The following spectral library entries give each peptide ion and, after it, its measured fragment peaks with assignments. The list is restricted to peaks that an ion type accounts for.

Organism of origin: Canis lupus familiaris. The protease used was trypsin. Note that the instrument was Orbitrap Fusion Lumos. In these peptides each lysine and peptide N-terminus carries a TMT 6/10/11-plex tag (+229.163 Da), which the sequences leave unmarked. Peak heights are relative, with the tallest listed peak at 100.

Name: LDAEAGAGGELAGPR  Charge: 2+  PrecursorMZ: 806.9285
- 175.118  12 y1
- 230.169  89 cleaved tag
- 255.144  28 y2-NH3
- 312.166  33 y3-NH3
- 315.258  29 a1
- 343.254  20 b1
- 383.204  10 y4-NH3
- 458.281  70 b2
- 513.314  28 y5
- 529.318  19 b3
- 630.368  18 a4
- 658.359  42 b4
- 729.396  20 b5
- 756.398  11 y8
- 786.418  21 b6
- 884.459  23 y10
- 955.493  54 y11
- 1072.547  13 a10
- 1084.533  19 y12
- 1100.537  45 b10
- 1155.571  100 y13
- 1213.625  17 b11
- 1270.596  41 y14
- 1284.664  21 b12
Confidence in the match: 0.99

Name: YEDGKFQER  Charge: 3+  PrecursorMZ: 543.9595
- 101.070  3 immonium Q
- 120.080  12 immonium F
- 158.092  14 y1-NH3
- 175.118  52 y1
- 230.169  100 cleaved tag
- 365.239  8 a1
- 393.233  8 b1
- 432.216  9 y3
- 517.282  8 b5-H2O^2
- 522.274  15 b2
- 530.311  8 internal DGK
- 579.285  8 y4
- 599.826  23 b6^2
- 637.300  52 b3
- 993.563  100 y6
- 1051.575  45 b5
- 1108.590  12 y7
- 1237.628  9 y8
- 1326.696  13 b7
Confidence in the match: 0.99